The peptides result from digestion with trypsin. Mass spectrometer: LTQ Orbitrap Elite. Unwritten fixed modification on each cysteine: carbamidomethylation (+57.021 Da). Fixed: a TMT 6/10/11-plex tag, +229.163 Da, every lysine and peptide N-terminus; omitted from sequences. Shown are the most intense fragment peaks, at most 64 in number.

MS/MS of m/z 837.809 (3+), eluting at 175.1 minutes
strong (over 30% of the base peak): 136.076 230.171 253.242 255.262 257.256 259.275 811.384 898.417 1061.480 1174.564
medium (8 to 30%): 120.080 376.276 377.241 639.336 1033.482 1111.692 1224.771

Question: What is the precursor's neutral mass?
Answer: 2510.405 Da, the result of (m/z minus 1.00728) times 3.

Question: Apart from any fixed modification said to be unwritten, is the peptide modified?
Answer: None to report.

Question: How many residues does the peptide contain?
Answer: Number of residues: 15.

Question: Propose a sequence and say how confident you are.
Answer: FFDGDSYIILNTYKK 0.99

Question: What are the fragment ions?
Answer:
ion	m/z
imm F	120.080
imm Y	136.076
tag ion	230.171
y1	376.276
b1	377.241
b3	639.336
b5	811.384
b6	898.417
a7	1033.482
b7	1061.480
y5	1111.692
b8	1174.564
y6	1224.771

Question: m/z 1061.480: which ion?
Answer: Assignment for m/z 1061.480: b7, i.e. the first 7 residues (FFDGDSY), charge 1+.

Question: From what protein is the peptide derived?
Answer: Actin-modulator (MGAL_10B082711, A0A8B6HGI4), residues 69 to 83.

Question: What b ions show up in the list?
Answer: b1, b3, b5, b6, b7 and b8.